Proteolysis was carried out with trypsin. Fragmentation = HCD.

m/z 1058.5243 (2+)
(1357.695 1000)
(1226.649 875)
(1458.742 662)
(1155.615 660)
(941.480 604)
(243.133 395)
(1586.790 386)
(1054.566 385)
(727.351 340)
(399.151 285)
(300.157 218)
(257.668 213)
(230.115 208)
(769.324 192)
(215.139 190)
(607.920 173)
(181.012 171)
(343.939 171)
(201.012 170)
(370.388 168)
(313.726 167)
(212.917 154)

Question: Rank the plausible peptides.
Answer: IEGETQTMATITIQNYFR
ID confidence: confident, 99%
Alternative assignments: -

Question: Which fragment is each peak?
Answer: a2 at 215.139, int TQ at 230.115, b2 at 243.133, b3 at 300.157, y5 at 727.351, y7 at 941.480, y8 at 1054.566, y9 at 1155.615, y10 at 1226.649, y11 at 1357.695, y12 at 1458.742, y13 at 1586.790

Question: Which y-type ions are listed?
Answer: y5, y7, y8, y9, y10, y11, y12 and y13.

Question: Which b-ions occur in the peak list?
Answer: b2 and b3.

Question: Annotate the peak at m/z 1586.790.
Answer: The peak at m/z 1586.790 is the ion y13, which here means the last 13 residues (QTMATITIQNYFR), charge 1+.